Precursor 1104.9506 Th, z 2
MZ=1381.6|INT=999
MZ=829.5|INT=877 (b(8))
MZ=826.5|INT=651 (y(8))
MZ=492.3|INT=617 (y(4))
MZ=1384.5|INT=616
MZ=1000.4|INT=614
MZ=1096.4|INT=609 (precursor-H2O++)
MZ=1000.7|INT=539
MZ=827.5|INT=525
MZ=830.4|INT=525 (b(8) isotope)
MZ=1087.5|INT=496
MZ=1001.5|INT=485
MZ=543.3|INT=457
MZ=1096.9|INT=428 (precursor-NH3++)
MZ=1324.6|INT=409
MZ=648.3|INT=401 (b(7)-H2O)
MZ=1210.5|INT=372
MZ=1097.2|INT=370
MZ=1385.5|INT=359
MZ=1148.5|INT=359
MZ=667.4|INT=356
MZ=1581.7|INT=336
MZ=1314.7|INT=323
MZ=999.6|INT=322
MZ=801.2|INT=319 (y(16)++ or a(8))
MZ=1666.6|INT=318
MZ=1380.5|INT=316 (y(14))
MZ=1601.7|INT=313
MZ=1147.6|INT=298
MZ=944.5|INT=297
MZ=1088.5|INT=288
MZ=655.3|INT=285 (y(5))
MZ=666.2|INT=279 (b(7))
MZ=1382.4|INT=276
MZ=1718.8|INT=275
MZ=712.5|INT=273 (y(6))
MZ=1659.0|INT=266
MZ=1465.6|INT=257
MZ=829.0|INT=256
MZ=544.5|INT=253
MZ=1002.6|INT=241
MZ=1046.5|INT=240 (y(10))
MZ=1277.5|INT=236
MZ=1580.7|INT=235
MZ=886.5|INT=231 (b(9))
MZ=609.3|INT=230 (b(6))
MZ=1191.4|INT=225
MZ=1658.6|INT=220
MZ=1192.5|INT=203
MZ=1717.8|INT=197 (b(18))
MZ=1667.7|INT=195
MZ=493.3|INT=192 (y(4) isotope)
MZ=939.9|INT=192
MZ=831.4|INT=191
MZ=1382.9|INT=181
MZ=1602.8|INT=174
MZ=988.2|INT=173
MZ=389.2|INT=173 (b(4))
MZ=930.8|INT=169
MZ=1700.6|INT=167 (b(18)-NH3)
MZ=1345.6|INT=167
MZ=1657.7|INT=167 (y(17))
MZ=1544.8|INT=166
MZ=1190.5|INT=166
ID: [-17.0265]-QGYGYGGYGGYGGYGGGYGPYR
Reliability: 99%
Mods: cyclisation to pyroglutamate on the N-terminus
Formula: C103H125N25O31
Mass error: -4.8 ppm
Intensity explained: 34%
Bond coverage: 11 of 21
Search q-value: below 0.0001
Species: Prymnesium parvum
Residues whose order the peaks leave open: Q1-G4, G10-G12, G13-Y14, G19-R22

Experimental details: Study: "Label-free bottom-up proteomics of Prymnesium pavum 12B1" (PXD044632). This sample is of Prymnesium parvum origin. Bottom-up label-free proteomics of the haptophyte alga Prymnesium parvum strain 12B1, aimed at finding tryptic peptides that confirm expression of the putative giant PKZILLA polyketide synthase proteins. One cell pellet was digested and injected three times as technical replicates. Sample conditions: strain: 12B1; material: lyophilized cell pellet; extract: tryptic peptides (urea/SDS lysate). Protease for the digest: trypsin. Acquired on Orbitrap Fusion with CID. MS2 resolution: low (0.5 m/z tolerance).